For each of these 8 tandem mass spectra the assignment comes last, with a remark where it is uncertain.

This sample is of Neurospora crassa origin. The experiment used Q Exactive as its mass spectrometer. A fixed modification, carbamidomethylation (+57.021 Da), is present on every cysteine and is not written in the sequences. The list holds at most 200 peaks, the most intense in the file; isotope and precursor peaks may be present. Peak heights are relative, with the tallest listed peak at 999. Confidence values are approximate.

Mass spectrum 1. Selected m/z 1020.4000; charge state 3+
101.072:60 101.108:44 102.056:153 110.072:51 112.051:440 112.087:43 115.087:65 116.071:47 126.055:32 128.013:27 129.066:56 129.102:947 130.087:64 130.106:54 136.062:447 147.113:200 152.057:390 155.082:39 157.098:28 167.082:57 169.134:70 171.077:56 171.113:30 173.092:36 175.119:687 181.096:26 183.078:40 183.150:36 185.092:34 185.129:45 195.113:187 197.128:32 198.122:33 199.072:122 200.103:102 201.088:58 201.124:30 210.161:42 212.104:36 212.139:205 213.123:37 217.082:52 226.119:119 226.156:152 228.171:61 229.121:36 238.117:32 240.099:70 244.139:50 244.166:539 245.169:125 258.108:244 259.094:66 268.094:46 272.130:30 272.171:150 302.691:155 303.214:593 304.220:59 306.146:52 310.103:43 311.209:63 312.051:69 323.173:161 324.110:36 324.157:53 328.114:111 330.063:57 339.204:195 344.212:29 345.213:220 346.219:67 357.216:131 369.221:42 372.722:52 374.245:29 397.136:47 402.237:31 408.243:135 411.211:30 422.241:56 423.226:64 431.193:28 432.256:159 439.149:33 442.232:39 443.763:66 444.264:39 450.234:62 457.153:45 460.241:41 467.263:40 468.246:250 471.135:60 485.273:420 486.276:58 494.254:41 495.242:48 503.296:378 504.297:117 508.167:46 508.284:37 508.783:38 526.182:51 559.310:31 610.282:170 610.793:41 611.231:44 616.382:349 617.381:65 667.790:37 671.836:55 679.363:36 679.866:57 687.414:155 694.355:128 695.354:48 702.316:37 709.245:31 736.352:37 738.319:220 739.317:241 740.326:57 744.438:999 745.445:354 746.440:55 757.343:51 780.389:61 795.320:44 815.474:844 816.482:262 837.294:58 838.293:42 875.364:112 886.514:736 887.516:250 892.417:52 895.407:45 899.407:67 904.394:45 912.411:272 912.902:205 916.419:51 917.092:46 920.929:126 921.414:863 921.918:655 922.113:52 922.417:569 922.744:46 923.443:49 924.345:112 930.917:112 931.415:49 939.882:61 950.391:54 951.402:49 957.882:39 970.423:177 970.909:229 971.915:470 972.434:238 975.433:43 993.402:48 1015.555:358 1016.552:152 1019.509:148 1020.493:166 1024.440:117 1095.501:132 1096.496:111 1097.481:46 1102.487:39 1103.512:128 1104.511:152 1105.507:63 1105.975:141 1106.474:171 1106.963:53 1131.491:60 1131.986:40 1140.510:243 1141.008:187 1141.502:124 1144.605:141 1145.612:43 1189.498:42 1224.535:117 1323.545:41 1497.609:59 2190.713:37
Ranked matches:
- KVEQPS[+79.9663]EDEAES[+79.9663]ES[+79.9663]EEEAAGALAEKR isolated at M+1, secure, 99%
What each peak is:
y1 +R: 175.12
y2 +K: 303.21
y3 +E: 432.26
y4 +A: 503.30
y5 +L: 616.38
y6 +A: 687.41
y6++: 344.21
y7 +G: 744.44
y7++: 372.72
y8 +A: 815.47
y8++: 408.24
y9 +A: 886.51
y9++: 443.76
y10 +E: 1015.56
y10++: 508.28
y11 +E: 1144.61
b2 +KV: 228.17
b3 +E: 357.22
b4 +Q: 485.27
b8: 993.40
y13-H3PO4++: 671.84
y14-H3PO4++: 736.35
y16-H2O++: 924.35
b2-H2O: 210.16
b3-H2O: 339.20
b4-H2O: 467.26
b4-NH3: 468.25
b7-H3PO4: 780.39
b8-H3PO4: 895.41
b10-H3PO4: 1095.50
b11-H3PO4: 1224.54
a1: 101.11
AAG internal: 200.10
immonium Q: 101.07
immonium E: 102.06
immonium R-NH3: 112.09
y2 M+1: 304.22
y9++ M+1: 444.26
b4 M+1: 486.28
y4 M+1: 504.30
y10++ M+1: 508.78
y5 M+1: 617.38
y7 M+1: 745.45
y7 M+2: 746.44
y8 M+1: 816.48
y9 M+1: 887.52
y10 M+1: 1016.55
b10-H3PO4 M+1: 1096.50
b10-H3PO4 M+2: 1097.48
y11 M+1: 1145.61

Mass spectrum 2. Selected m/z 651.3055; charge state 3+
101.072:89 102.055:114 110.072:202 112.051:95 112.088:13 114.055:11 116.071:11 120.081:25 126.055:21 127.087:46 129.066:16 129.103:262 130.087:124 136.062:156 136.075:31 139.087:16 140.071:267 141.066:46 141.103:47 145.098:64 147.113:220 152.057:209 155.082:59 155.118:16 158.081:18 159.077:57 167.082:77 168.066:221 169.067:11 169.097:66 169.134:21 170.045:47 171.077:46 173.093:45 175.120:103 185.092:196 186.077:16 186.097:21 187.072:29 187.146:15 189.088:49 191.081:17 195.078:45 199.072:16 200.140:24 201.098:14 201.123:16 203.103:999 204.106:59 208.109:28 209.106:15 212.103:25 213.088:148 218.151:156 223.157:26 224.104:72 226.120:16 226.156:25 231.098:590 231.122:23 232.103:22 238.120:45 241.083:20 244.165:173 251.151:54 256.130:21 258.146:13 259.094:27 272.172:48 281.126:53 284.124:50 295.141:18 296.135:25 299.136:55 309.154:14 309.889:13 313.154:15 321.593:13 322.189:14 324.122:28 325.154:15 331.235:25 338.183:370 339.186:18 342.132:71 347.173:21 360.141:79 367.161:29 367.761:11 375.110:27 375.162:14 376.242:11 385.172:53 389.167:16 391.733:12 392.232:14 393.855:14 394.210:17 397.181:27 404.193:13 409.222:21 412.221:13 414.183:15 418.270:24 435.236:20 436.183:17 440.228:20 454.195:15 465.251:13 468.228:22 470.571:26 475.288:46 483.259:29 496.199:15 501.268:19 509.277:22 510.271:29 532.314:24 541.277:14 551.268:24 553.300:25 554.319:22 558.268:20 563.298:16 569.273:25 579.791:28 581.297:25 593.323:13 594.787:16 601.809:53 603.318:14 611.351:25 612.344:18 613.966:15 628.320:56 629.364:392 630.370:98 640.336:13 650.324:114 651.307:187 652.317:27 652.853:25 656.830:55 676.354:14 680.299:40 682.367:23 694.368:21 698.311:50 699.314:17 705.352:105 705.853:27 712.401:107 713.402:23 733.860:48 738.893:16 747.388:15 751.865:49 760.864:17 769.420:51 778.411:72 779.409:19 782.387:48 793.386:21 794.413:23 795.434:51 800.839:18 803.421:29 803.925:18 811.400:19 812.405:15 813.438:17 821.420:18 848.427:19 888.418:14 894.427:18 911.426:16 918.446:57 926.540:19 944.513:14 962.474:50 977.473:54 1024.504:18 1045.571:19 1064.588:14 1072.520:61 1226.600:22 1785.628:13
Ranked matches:
- TEETATSAHLTT[+79.9663]PGGSLAK, favoured, 80%
- TEETATSAHLT[+79.9663]TPGGSLAK, outside chance, 15%
The fragments leave the site open.
What each peak is for the leading candidate:
y1 +K: 147.11
y2 +A: 218.15
y3 +L: 331.24
y4 +S: 418.27
y5 +G: 475.29
y6 +G: 532.31
y7 +P: 629.36
y9 +TT[+79.9663]: 911.43
y10 +L: 1024.50
b2 +TE: 231.10
b3 +E: 360.14
y1-H2O: 129.10
y1-NH3: 130.09
y2-H2O: 200.14
y2-NH3: 201.12
y6-NH3++: 258.15
y7-H2O: 611.35
y7-NH3: 612.34
y8-H3PO4: 712.40
y8-NH3++: 397.18
y10-H3PO4: 926.54
b2-H2O: 213.09
b3-H2O: 342.13
a2: 203.10
parent+++: 651.31
PGG internal: 212.10
SAH internal: 296.14
PGGS internal: 299.14
AHL internal: 322.19
SAHL internal: 409.22
PGGSL internal: 412.22
PGGSLA internal: 483.26
immonium E: 102.06
immonium H: 110.07
a2 M+1: 204.11
b2 M+1: 232.10
y7 M+1: 630.37
y8-H3PO4 M+1: 713.40

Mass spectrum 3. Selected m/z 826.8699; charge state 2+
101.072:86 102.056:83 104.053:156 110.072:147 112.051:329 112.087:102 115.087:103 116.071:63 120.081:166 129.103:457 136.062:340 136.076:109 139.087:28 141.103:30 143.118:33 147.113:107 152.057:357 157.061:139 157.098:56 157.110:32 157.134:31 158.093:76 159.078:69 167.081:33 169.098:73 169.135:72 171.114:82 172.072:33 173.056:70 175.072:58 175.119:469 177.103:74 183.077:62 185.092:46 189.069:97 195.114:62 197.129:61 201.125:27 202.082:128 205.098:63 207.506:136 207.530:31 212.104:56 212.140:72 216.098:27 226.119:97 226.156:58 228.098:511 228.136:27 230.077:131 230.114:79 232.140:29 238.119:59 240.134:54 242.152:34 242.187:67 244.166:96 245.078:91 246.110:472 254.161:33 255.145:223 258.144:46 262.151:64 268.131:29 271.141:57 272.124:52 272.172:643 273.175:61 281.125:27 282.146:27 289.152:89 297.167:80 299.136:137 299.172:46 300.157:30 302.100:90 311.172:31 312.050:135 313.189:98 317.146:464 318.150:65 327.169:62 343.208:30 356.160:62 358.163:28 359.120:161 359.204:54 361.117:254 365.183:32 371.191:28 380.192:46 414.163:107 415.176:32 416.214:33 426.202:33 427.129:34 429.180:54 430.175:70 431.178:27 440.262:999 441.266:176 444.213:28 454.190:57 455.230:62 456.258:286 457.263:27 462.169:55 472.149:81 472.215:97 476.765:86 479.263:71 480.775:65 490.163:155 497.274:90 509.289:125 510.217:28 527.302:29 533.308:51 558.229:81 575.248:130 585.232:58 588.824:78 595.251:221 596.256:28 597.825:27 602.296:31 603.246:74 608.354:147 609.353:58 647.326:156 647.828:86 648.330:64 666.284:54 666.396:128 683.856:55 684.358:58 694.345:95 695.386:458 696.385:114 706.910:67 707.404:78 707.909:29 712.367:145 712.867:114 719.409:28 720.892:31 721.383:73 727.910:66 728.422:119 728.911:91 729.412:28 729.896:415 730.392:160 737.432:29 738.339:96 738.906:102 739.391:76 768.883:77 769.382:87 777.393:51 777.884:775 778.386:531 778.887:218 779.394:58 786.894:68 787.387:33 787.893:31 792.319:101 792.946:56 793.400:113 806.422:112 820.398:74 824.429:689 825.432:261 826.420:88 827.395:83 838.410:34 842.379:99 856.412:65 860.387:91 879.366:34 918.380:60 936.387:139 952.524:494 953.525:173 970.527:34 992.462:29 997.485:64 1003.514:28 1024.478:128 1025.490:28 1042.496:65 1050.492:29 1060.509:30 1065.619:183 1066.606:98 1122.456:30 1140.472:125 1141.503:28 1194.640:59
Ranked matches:
- MGGDELKESVS[+79.9663]PAPR, probable, 95%
What each peak is:
y1 +R: 175.12
y2 +P: 272.17
y3 +A: 343.21
y4 +P: 440.26
y9: 1050.49
b2 +MG: 189.07
b4 +GD: 361.12
b5 +E: 490.16
b6 +L: 603.25
b8 +KE: 860.39
y1-H2O: 157.11
y1-NH3: 158.09
y2-H2O: 254.16
y2-NH3: 255.15
y5-H3PO4: 509.29
y6-H3PO4: 608.35
y7-H3PO4: 695.39
y8-H3PO4: 824.43
y9-H3PO4: 952.52
y9-H3PO4++: 476.77
y10-H3PO4++: 533.31
y11-H3PO4: 1194.64
y11-H3PO4++: 597.83
y13-H3PO4++: 683.86
y14-H3PO4++: 712.37
b5-H2O: 472.15
b6-H2O: 585.23
b8-H2O: 842.38
a5: 462.17
a6: 575.25
parent-H3PO4++: 777.88
GGD internal: 230.08
GDE internal: 302.10
DEL internal: 358.16
GGDE internal: 359.12
immonium E: 102.06
immonium M: 104.05
immonium R-NH3: 112.09
y2 M+1: 273.18
y4 M+1: 441.27
y6-H3PO4 M+1: 609.35
y13-H3PO4++ M+1: 684.36
y7-H3PO4 M+1: 696.39
y14-H3PO4++ M+1: 712.87
parent-H3PO4++ M+1: 778.39
parent-H3PO4++ M+2: 778.89
parent-H3PO4++ M+3: 779.39
y8-H3PO4 M+1: 825.43
y9-H3PO4 M+1: 953.53

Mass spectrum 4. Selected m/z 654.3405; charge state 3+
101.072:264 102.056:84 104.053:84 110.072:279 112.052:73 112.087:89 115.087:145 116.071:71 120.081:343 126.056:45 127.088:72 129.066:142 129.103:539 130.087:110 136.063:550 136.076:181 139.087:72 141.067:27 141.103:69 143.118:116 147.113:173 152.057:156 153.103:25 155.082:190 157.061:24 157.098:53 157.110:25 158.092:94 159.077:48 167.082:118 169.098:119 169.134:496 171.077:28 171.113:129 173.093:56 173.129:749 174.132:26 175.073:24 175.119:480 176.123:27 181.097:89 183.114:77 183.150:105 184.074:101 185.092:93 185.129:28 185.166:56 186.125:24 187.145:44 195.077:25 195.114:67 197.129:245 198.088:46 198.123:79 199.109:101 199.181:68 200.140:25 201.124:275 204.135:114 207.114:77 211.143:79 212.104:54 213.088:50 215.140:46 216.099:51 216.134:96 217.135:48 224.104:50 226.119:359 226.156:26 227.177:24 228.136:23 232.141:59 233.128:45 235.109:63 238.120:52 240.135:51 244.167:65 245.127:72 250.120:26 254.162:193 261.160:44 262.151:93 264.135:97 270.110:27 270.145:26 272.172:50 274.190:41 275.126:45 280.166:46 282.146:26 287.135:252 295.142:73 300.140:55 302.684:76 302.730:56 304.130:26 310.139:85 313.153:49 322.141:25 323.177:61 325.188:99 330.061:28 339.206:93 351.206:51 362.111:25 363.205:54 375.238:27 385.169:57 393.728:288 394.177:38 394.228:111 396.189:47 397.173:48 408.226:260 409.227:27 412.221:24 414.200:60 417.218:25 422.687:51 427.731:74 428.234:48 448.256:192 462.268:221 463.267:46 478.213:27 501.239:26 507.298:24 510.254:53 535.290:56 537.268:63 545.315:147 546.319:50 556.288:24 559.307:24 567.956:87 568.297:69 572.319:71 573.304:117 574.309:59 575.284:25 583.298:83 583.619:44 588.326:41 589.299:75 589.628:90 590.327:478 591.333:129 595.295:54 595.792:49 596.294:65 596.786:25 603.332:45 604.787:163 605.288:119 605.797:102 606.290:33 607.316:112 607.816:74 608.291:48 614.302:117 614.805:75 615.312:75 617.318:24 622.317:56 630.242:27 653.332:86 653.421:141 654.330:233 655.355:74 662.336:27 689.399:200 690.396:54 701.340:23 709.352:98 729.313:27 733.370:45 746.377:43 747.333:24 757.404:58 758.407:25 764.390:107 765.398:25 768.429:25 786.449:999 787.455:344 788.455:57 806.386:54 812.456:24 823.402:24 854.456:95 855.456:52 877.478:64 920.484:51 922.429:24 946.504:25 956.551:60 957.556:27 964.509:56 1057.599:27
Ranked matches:
- SLPQLS[+79.9663]PTTGLPVQSLSR, favoured, 75%
- SLPQLSPT[+79.9663]TGLPVQSLSR, outside chance, 10%
- SLPQLSPTT[+79.9663]GLPVQSLSR, outside chance, 10%
The fragments leave the site open.
What each peak is for the leading candidate:
y1 +R: 175.12
y2 +S: 262.15
y3 +L: 375.24
y4 +S: 462.27
y5 +Q: 590.33
y6 +V: 689.40
y7 +P: 786.45
y7++: 393.73
y9 +GL: 956.55
y10 +T: 1057.60
b2 +SL: 201.12
y1-H2O: 157.11
y1-NH3: 158.09
y2-NH3: 245.13
y5-H2O: 572.32
y5-NH3: 573.30
b2-H2O: 183.11
b3-H2O: 280.17
b4-H2O: 408.23
b10-H3PO4: 964.51
a2: 173.13
PVQ internal: 325.19
LPQ internal: 339.21
PVQS internal: 412.22
immonium Q: 101.07
immonium R-NH3: 112.09
a2 M+1: 174.13
y1 M+1: 176.12
y7++ M+1: 394.23
b4-H2O M+1: 409.23
y4 M+1: 463.27
y5-NH3 M+1: 574.31
y5 M+1: 591.33
y6 M+1: 690.40
y7 M+1: 787.46
y7 M+2: 788.46
y9 M+1: 957.56

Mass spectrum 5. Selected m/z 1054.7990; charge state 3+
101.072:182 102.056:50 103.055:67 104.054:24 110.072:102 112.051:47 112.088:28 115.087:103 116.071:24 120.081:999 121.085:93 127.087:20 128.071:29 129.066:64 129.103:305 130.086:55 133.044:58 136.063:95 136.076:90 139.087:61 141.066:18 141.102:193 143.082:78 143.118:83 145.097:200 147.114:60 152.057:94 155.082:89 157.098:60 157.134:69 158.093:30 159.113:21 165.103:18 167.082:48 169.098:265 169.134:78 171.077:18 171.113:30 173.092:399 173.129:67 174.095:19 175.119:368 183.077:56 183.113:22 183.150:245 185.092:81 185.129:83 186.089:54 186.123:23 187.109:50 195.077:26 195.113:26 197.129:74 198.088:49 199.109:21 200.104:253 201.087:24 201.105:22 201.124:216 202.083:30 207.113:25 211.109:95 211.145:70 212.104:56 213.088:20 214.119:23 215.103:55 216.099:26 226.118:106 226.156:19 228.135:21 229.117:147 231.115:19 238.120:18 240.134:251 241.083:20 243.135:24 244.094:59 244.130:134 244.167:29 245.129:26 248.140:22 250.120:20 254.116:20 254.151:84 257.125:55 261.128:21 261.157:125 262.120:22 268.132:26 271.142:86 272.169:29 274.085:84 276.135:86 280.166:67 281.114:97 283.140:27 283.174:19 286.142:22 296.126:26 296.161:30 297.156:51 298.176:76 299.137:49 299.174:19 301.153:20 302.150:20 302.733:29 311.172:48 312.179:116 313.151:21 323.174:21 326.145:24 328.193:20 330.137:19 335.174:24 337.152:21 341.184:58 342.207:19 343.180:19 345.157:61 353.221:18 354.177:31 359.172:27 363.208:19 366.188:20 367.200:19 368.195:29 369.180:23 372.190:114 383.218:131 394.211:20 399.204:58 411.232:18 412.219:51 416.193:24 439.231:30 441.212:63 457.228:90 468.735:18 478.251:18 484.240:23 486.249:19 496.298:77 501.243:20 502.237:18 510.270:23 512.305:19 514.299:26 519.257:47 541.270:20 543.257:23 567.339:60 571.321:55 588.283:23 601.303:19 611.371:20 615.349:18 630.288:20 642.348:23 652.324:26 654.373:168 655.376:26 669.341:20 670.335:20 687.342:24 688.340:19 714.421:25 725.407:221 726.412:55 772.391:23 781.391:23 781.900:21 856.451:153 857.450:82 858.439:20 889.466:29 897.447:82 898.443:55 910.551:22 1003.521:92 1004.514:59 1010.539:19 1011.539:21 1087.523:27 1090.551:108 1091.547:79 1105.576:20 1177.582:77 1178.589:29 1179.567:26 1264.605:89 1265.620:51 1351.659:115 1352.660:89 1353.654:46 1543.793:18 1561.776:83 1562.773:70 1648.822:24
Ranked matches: no confident match

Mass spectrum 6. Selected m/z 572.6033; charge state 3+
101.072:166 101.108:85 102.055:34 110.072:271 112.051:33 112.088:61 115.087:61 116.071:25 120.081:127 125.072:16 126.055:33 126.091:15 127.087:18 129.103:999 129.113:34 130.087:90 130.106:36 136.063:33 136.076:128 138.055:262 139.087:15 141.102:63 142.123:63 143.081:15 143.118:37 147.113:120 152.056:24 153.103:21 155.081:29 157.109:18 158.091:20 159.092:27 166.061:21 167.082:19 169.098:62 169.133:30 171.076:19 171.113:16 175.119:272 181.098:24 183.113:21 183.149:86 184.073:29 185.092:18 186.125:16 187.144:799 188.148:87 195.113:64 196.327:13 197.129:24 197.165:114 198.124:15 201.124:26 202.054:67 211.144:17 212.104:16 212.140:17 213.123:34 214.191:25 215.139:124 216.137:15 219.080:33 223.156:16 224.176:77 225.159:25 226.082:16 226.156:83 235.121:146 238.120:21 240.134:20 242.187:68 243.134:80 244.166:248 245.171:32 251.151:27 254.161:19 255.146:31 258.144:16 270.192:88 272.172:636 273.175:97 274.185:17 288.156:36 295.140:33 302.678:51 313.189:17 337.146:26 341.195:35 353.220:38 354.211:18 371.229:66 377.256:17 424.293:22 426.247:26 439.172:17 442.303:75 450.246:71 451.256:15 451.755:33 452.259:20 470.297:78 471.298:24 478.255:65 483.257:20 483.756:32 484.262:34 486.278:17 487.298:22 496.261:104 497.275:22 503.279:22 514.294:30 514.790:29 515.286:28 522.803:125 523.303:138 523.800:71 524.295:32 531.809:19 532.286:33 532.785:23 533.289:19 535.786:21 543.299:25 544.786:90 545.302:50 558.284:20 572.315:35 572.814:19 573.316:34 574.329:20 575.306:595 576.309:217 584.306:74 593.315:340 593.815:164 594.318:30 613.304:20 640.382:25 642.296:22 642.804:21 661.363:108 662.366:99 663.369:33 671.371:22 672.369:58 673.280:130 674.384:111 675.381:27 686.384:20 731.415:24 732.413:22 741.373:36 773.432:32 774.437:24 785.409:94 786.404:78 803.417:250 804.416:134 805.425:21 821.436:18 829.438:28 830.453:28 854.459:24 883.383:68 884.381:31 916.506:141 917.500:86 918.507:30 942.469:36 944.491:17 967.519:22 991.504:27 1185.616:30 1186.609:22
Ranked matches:
- TIAM[+15.9949]PPHLQYHS[+79.9663]PK, secure, 99%
What each peak is:
y1 +K: 147.11
y2 +P: 244.17
y10++: 642.30
b2 +TI: 215.14
b9++: 503.28
y1-H2O: 129.10
y1-NH3: 130.09
y2-H2O: 226.16
y3-H3PO4: 313.19
y4-H3PO4: 450.25
y5-H3PO4: 613.30
y6-H3PO4: 741.37
y7-H3PO4: 854.46
y8-H3PO4: 991.50
y8-H3PO4++: 496.26
y9-H3PO4++: 544.79
y10-H3PO4: 1185.62
y10-H3PO4++: 593.32
b2-H2O: 197.13
a2: 187.14
PPHLQ internal: 573.32
immonium Q: 101.07
immonium K: 101.11
immonium H: 110.07
immonium Y: 136.08
y1-H2O M+1: 130.11
a2 M+1: 188.15
y2 M+1: 245.17
y4-H3PO4 M+1: 451.26
PPHLQ internal M+1: 574.33
y10-H3PO4++ M+1: 593.82
y10-H3PO4++ M+2: 594.32
y10++ M+1: 642.80
y10-H3PO4 M+1: 1186.61

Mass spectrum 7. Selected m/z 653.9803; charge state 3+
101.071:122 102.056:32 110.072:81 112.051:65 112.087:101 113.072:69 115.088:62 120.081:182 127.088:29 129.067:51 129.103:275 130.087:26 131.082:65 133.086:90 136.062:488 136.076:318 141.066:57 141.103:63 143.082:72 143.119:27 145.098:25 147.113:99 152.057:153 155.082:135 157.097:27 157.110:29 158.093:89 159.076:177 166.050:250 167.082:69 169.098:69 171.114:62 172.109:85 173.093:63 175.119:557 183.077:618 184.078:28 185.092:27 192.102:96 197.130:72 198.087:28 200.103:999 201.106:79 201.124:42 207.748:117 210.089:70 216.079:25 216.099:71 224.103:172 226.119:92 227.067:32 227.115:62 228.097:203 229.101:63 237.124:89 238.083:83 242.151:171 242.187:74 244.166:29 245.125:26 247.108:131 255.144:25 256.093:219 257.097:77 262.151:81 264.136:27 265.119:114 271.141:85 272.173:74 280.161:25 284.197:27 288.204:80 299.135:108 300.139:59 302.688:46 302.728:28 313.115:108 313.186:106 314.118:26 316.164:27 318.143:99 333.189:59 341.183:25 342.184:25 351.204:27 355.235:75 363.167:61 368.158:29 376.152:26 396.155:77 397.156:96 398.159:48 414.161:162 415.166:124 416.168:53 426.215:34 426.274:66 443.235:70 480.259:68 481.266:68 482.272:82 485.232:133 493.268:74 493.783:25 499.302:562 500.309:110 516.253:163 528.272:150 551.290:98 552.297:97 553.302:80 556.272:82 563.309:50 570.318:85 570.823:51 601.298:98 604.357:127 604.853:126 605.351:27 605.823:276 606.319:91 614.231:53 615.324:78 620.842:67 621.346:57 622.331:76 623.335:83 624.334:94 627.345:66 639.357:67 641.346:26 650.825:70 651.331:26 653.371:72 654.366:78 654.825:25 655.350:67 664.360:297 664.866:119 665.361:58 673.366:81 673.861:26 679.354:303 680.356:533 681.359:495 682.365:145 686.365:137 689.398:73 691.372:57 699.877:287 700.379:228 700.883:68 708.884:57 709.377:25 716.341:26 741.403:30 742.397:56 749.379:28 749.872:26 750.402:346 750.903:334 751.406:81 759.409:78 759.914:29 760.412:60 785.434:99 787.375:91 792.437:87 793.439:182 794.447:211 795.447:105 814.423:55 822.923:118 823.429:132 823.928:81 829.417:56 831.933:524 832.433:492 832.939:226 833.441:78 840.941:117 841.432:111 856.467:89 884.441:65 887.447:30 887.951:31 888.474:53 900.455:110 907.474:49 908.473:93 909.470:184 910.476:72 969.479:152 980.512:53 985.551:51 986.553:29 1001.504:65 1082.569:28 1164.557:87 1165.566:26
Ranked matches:
- AQYTASTGSSLRAS[+79.9663]PNLR, probable, 90%
What each peak is:
y1 +R: 175.12
y2 +L: 288.20
y4 +PN: 499.30
b2 +AQ: 200.10
b3 +Y: 363.17
y1-H2O: 157.11
y1-NH3: 158.09
y4-NH3: 482.27
y6-H3PO4: 639.36
y10-H3PO4: 1082.57
y11-H3PO4++: 570.32
y12-H3PO4++: 620.84
y13-H3PO4++: 664.36
y14-H3PO4++: 699.88
y15-H3PO4++: 750.40
y16-H3PO4++: 831.93
b2-NH3: 183.08
b17-H2O++: 884.44
a2: 172.11
immonium Q: 101.07
immonium R-NH3: 112.09
immonium Y: 136.08
b2-NH3 M+1: 184.08
b2 M+1: 201.11
y4 M+1: 500.31
y11-H3PO4++ M+1: 570.82
y12-H3PO4++ M+1: 621.35
y13-H3PO4++ M+1: 664.87
y13-H3PO4++ M+2: 665.36
y14-H3PO4++ M+1: 700.38
y14-H3PO4++ M+2: 700.88
y15-H3PO4++ M+1: 750.90
y15-H3PO4++ M+2: 751.41
y16-H3PO4++ M+1: 832.43
y16-H3PO4++ M+2: 832.94
y16-H3PO4++ M+3: 833.44

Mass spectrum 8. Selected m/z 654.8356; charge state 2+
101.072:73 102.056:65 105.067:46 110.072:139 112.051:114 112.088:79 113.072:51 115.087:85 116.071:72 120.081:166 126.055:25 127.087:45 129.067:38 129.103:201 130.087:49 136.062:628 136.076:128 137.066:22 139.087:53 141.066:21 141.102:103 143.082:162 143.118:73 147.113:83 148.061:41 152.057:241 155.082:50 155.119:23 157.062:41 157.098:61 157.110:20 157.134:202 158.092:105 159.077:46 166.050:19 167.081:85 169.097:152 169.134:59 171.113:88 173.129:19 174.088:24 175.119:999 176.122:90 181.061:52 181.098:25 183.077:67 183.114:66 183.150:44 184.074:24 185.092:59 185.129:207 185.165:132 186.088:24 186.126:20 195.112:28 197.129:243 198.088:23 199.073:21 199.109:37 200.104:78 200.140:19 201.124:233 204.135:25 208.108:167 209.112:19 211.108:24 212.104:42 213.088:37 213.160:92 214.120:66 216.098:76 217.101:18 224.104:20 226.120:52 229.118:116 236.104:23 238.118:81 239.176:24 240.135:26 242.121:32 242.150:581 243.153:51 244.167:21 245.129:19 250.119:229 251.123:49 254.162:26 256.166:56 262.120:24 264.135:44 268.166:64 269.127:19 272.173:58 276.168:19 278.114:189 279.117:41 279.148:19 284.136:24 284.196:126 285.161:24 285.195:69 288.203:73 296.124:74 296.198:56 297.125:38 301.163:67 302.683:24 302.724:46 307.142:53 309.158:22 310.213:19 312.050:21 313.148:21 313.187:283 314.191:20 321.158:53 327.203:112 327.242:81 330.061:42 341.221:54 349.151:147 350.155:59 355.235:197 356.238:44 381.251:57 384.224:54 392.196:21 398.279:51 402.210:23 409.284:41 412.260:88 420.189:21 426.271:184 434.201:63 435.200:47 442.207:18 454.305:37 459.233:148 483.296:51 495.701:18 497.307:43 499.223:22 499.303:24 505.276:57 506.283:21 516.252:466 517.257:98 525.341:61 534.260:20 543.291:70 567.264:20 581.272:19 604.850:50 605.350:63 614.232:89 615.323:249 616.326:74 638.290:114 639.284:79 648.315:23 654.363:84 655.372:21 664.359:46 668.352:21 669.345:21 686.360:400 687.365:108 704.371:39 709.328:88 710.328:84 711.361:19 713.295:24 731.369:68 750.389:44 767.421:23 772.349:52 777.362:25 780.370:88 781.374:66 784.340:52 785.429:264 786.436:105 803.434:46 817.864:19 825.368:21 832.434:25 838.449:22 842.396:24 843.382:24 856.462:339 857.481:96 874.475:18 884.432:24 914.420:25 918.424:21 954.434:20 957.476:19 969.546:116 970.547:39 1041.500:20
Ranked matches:
- AAVIAVAVGGTGS[+79.9663]R, probable, 85%
- AAVIAVAVGGT[+79.9663]GSR, outside chance, 10%
The fragments leave the site open.
What each peak is for the leading candidate:
y1 +R: 175.12
y6: 614.23
y7 +V: 713.30
y8 +A: 784.34
y9++ +V: 442.21
y10 +A: 954.43
b2 +AA: 143.08
b3 +V: 242.15
b4 +I: 355.24
b5 +A: 426.27
b6 +V: 525.34
y1-H2O: 157.11
y1-NH3: 158.09
y3-H3PO4: 301.16
y4-H3PO4: 402.21
y5-H3PO4: 459.23
y6-H3PO4: 516.25
y7-H3PO4: 615.32
y8-H3PO4: 686.36
y9-H3PO4: 785.43
y10-H3PO4: 856.46
y11-H3PO4: 969.55
a2: 115.09
a4: 327.24
a5: 398.28
GGT-H2O internal: 198.09
VGG internal: 214.12
GGT internal: 216.10
AVI internal: 284.20
AVGG internal: 285.16
VAVG internal: 327.20
AVAV internal: 341.22
immonium R-NH3: 112.09
y1 M+1: 176.12
GGT internal M+1: 217.10
b3 M+1: 243.15
b4 M+1: 356.24
y6-H3PO4 M+1: 517.26
y7-H3PO4 M+1: 616.33
y8-H3PO4 M+1: 687.37
y9-H3PO4 M+1: 786.44
y11-H3PO4 M+1: 970.55